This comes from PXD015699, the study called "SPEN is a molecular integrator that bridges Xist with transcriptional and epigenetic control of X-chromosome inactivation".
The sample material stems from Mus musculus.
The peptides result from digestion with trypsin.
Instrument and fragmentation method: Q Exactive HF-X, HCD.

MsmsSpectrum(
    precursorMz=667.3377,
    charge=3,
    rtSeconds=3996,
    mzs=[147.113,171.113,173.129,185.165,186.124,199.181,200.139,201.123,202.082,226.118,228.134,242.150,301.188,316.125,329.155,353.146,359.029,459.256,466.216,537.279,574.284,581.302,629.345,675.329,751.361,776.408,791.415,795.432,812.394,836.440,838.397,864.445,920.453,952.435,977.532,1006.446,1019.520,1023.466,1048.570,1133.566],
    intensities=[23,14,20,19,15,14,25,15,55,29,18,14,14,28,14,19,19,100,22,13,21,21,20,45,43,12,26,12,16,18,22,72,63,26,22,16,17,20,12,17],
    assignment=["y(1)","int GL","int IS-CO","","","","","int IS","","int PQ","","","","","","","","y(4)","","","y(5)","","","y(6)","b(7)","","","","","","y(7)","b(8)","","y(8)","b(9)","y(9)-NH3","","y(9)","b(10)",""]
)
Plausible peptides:
- KYSDISGLLANYTDPQSK 99%
Chemical formula: C88H138N22O31
Bonds covered: 9 of 17
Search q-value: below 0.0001
Protein: INO80 complex subunit C (Ino80c, Q8BHA0)
Location: 140-157
Neutral mass: 1998.991 Da
Order not fixed by the main ion series: K1-G7, P15-S17
Probable second peptide in the scan: SNNVEMDWVLK (2+, m/z 667.82): 202.082 b(2), 316.125 b(3), 791.415 y(6), 920.453 y(7), 1019.520 y(8), 1133.566 y(9)